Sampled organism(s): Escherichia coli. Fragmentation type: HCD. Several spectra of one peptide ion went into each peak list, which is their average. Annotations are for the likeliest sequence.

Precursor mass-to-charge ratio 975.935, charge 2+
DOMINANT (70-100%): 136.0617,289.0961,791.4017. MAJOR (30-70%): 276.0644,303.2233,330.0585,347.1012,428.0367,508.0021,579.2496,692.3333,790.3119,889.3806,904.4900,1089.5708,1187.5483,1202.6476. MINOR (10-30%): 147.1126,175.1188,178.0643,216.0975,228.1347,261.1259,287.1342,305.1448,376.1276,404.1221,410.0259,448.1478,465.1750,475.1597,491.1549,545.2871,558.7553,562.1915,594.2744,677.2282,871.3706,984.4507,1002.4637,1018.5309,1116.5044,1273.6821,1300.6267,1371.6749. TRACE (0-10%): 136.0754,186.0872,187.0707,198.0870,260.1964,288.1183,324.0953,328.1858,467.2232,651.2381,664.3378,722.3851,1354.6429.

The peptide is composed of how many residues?
Peptide length = 18 residues.

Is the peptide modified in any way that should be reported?
Yes, the peptide is modified: phosphorylation on S4 and carbamidomethylation on C15.

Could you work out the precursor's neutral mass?
The m/z less the proton mass (1.00728), all multiplied by 2, is 1949.855 Da.

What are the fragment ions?
y3 +QSA = 305.14; y4 +C[+57.0215] = 465.18; y6 +AD = 651.24; b6 = 677.23; b7 +L = 790.31; b8 +V = 889.38; b9 +L = 1002.46; b10 +N = 1116.50; b10 2+ = 558.76; b11 +A = 1187.55; b11 2+ = 594.27; b12 +I = 1300.63; b13 +A = 1371.67; y3-H2O = 287.13; y3-NH3 = 288.12; y4-NH3 = 448.15; y5-H2O = 562.19; b6-H3PO4 = 579.25; b7-H3PO4 = 692.33; b8-H3PO4 = 791.40; b8-H2O = 871.37; b9-H3PO4 = 904.49; b9-H2O = 984.45; b10-H3PO4 = 1018.53; b11-H3PO4 = 1089.57; b11-H3PO4 2+ = 545.29; b12-H3PO4 = 1202.65; b13-H3PO4 = 1273.68; b13-NH3 = 1354.64; internal NA = 186.09; internal AD = 187.07; internal QS-H2O = 198.09; internal QS = 216.10; internal LN = 228.13; internal DC[+57.0215] = 276.06; internal C[+57.0215]Q = 289.10; internal GVS[+79.9663] = 324.10; internal ADC[+57.0215] = 347.10; internal C[+57.0215]QS = 376.13; internal DC[+57.0215]Q = 404.12; internal ADC[+57.0215]Q = 475.16; internal DC[+57.0215]QS = 491.15

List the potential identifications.
- SGVS[+79.9663]HELVLNAIADC[+57.0215]QSA [0.85]
- S[+79.9663]GVSHELVLNAIADC[+57.0215]QSA [0.15]

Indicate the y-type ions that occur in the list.
y3, y4 and y6.